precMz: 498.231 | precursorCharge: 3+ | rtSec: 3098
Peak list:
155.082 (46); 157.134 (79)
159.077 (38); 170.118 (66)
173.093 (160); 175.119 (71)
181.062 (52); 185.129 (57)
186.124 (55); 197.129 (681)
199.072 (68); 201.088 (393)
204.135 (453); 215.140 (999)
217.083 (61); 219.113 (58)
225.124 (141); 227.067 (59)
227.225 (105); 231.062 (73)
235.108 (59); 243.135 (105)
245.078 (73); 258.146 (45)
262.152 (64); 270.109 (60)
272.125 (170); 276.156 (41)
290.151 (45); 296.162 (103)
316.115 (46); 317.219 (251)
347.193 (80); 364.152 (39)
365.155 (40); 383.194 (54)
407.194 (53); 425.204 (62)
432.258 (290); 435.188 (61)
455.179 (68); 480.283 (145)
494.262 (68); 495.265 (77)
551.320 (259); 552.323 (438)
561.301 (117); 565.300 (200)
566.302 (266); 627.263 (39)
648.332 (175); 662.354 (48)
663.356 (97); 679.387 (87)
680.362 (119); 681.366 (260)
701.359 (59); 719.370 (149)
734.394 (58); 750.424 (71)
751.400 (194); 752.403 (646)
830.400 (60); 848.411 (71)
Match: ELDDATEASEGLSR
ID confidence: very strong, 99%
Could also be: none in contention
Elemental formula: C59H97N17O28
Bond coverage: 8 of 13
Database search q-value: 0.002
From protein: Myosin-10 isoform X1 (myh10, A0A8M3BA62)
Position in protein: 1947-1960
Protein's organism: Danio rerio
What each peak is:
  215.140 a(2)
  432.258 y(4)
  648.332 y(6)
  719.370 y(7)
  225.124 b(2)-H2O
  561.301 y(5)
  243.135 b(2)
  175.119 y(1)
  848.411 y(8)
  455.179 b(4)-H2O
  262.152 y(2)
  830.400 y(8)-H2O
  701.359 y(7)-H2O
  258.146 GLS internal
  627.263 b(6)-H2O
Likely also present: EIAEAYLGK, charge 2, m/z 497.27; its peaks: y(2) 204.135, y(3) 317.219, y(4) 480.283, y(5) 551.320, y(6) 680.362, y(7) 751.400

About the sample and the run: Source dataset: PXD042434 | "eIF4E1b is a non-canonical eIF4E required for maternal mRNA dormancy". The sample is from Danio rerio. Enzyme: trypsin. Fragmentation by HCD.